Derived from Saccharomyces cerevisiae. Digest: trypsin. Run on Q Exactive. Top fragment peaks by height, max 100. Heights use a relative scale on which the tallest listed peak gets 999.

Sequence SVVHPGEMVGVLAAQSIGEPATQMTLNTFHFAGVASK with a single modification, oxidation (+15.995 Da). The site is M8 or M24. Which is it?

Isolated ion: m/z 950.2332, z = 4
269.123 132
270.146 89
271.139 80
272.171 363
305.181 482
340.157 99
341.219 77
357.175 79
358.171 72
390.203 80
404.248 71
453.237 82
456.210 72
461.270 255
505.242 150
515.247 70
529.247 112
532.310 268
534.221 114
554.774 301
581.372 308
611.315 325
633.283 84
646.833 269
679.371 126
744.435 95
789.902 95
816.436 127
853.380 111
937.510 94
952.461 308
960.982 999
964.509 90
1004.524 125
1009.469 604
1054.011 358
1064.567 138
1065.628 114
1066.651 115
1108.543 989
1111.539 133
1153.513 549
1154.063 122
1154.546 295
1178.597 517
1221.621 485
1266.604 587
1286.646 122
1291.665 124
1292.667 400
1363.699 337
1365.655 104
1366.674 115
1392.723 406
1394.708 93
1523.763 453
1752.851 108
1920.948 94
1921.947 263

What is seen for y18^2 at 960.982, b10 at 1009.469 and b11 at 1108.543 fits M8 and does not fit M24. The site turns out to be M8: SVVHPGEM(ox)VGVLAAQSIGEPATQMTLNTFHFAGVASK.

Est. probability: 0.99
Annotation: y18^2 (960.982), b11 (1108.543), b10 (1009.469), y11 (1178.597), b12 (1221.621), y3 (305.181), y14 (1523.763), y13 (1392.723), b13 (1292.667), y20^2 (1054.011), b14 (1363.699), b12^2 (611.315), b9 (952.461), b11^2 (554.774), b13^2 (646.833), y6 (532.310), y5 (461.270), b10^2 (505.242), y10 (1064.567), y8 (816.436), y7 (679.371), y12 (1291.665), y22^2 (1154.063), b8 (853.380), y16 (1752.851), b16^2 (789.902), y18 (1920.948), int PAT (270.146), int AAQ (271.139), int GVLA (341.219), int AAQS (358.171), y4 (404.248)